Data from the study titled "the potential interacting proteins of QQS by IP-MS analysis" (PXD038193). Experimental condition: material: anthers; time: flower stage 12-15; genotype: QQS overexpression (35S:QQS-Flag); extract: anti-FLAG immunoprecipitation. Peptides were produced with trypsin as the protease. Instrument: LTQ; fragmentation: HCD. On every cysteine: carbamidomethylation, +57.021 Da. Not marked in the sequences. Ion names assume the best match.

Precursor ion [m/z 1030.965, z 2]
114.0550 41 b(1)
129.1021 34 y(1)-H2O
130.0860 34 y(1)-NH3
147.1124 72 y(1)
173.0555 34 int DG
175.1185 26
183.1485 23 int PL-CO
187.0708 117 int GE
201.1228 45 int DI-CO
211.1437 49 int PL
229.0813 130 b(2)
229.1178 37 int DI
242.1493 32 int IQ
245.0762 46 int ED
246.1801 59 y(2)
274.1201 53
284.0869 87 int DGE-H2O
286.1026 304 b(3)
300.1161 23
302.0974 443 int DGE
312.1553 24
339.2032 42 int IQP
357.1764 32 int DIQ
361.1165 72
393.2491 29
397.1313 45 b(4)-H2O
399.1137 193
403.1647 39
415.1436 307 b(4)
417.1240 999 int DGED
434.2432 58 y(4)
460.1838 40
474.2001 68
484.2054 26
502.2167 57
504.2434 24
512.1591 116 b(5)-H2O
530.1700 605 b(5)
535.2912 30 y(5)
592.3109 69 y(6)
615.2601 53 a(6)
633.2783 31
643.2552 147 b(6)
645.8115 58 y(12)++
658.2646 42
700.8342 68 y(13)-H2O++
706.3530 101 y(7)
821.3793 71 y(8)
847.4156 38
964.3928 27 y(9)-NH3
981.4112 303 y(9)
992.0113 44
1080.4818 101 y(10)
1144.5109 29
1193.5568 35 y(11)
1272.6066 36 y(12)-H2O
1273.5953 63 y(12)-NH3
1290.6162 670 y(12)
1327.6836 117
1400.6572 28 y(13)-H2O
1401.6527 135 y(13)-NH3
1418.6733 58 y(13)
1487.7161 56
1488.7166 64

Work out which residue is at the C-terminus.
Lysine, i.e. K.

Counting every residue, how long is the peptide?
It has 19 residues.

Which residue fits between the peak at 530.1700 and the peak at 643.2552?
The spacing comes out at 113.0852. That corresponds to leucine or isoleucine (L/I), residue mass 113.0841.

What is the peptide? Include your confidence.
(+42.01)-ADGEDIQPLVCDNGTGMVK (strong, 85%)